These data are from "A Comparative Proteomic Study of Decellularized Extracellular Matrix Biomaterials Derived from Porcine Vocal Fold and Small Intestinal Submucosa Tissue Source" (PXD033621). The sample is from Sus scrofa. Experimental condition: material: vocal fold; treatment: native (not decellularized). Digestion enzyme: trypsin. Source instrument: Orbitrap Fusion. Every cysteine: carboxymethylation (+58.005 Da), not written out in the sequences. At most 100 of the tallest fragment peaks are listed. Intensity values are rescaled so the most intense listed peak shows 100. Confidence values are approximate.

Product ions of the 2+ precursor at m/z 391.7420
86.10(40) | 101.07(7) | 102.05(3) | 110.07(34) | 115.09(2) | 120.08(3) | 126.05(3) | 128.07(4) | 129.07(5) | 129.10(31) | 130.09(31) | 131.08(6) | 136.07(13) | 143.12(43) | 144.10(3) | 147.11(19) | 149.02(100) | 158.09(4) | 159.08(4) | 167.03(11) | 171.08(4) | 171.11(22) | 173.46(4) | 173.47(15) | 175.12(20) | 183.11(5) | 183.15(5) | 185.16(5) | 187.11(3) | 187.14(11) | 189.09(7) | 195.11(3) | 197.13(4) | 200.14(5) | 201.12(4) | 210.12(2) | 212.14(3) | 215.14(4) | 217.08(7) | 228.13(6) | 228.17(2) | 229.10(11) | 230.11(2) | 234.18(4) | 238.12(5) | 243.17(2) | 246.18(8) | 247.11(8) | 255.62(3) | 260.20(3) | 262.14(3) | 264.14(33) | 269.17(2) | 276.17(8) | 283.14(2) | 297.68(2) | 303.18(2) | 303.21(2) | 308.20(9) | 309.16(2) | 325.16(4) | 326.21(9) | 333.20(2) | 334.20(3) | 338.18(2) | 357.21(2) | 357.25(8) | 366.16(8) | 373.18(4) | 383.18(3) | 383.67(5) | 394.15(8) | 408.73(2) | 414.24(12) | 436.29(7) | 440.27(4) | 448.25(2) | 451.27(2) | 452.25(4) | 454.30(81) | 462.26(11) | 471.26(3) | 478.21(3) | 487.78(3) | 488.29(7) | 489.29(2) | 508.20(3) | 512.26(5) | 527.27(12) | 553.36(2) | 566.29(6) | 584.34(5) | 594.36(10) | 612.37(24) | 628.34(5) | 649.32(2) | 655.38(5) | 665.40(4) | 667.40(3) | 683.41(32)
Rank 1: VAGTPPIK
Probability correct: 0.99
Mods: none; Chemical formula: C36H63N9O10; Calculated monoisotopic mass: 781.4698 Da; Precursor mass error: -0.4 ppm; Share of listed intensity explained: 41%; Precursor neutral mass: 781.469 Da
Marked peaks:
immonium L/I: 86.10
y1-H2O: 129.10
y1-NH3: 130.09
a2: 143.12
y1: 147.11
b2: 171.11
a3: 200.14
b3-H2O: 210.12
b3: 228.13
int(AGT): 230.11
y2-NH3: 243.17
y2: 260.20
y5-H2O++: 269.17
y6-H2O++: 297.68
int(PPI): 308.20
y7-H2O++: 333.20
y3: 357.25
y4-H2O: 436.29
y4: 454.30
y6-H2O: 594.36
y6: 612.37
y7-H2O: 665.40
y7: 683.41